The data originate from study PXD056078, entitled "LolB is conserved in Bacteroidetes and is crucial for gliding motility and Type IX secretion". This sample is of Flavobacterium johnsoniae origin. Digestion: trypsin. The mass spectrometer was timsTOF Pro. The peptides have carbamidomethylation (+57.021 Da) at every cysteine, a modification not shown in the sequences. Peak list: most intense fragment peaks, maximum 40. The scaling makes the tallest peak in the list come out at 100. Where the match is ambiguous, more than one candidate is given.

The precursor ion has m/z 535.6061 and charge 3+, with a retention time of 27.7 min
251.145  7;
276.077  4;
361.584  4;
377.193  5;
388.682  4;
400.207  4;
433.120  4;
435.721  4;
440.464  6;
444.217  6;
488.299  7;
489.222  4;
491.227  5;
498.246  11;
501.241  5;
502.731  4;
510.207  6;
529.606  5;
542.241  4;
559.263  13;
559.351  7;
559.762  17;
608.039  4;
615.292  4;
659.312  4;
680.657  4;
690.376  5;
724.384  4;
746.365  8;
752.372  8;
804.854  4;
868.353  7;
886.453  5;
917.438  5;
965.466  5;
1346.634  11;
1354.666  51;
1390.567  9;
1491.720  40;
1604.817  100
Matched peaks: y4 (488.299), y5 (559.351), y6 (690.376), y11 (1354.666), y12 (1491.720), y12^2 (746.365), b6 (752.372), b9^2 (559.263), y8-17 (965.466), prec-18^3 (529.606), prec (1604.817), b9^2 13C (559.762)
Peptide: LHSREEYMALIDK
Confidence in the match: high
Modified residues: none | Mass error: -4.0 ppm | Intensity explained: 65% | Bonds covered: 6 of 12 | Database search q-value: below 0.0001 | Source protein: tRNA-2-methylthio-N(6)-dimethylallyladenosine synthase (miaB, A5FIU2) | Position in protein: 314-326 | Protein's organism: Flavobacterium johnsoniae | Observed mass: 1603.796 Da | Order taken from the database: S3-E6, L10-K13